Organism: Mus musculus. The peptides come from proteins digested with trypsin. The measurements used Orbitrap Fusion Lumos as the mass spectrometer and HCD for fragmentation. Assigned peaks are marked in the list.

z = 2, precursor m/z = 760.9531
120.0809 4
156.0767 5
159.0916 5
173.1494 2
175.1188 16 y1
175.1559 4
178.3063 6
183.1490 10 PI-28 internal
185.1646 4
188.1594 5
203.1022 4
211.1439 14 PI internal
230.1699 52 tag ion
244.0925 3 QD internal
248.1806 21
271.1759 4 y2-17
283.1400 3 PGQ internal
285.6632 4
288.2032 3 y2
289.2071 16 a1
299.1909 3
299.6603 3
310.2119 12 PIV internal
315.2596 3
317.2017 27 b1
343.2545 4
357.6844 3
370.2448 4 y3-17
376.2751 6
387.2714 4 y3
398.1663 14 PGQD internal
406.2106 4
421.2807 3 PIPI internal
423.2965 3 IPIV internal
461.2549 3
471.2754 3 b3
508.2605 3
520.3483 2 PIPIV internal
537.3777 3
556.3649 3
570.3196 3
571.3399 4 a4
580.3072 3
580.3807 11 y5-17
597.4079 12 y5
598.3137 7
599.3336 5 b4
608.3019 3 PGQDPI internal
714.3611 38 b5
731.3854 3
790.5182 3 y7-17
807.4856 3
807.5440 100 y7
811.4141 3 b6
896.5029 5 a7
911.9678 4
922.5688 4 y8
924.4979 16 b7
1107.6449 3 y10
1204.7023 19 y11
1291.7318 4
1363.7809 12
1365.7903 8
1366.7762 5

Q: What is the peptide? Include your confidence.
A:
1. (tmt)-SPGQDPIPIVLR | 99%

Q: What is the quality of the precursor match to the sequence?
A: Since the calculated m/z is 760.9535, the error works out to -0.6 ppm.